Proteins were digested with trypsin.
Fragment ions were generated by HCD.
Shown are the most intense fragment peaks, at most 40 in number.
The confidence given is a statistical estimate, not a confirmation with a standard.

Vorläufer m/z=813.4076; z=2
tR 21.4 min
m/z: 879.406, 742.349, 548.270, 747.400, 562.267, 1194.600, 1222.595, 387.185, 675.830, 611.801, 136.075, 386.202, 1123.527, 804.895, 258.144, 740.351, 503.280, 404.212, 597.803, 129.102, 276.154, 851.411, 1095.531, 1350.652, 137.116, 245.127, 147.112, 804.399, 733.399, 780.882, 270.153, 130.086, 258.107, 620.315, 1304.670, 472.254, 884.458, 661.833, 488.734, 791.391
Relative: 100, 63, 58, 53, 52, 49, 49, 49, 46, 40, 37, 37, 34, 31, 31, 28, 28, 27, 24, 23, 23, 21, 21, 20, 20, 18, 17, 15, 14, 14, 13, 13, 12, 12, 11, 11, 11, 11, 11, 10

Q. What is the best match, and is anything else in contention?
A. TGYTYRHPFVQEK (prob. 98%)

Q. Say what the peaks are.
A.
* 129.102 = y1-18
* 130.086 = y1-17
* 136.075 = immonium Y
* 147.112 = y1
* 245.127 = PF internal
* 258.107 = QE internal
* 258.144 = y2-18
* 276.154 = y2
* 386.202 = y3-18
* 387.185 = y3-17
* 404.212 = y3
* 472.254 = PFVQ internal
* 488.734 = b8^2
* 503.280 = y4
* 562.267 = b9^2
* 611.801 = b10^2
* 675.830 = b11^2
* 740.351 = b12^2
* 742.349 = b6
* 747.400 = y6
* 804.399 = p-18^2
* 804.895 = p-17^2
* 851.411 = a7
* 879.406 = b7
* 884.458 = y7
* 1095.531 = a9
* 1123.527 = b9
* 1194.600 = a10
* 1222.595 = b10
* 1304.670 = y10
* 1350.652 = b11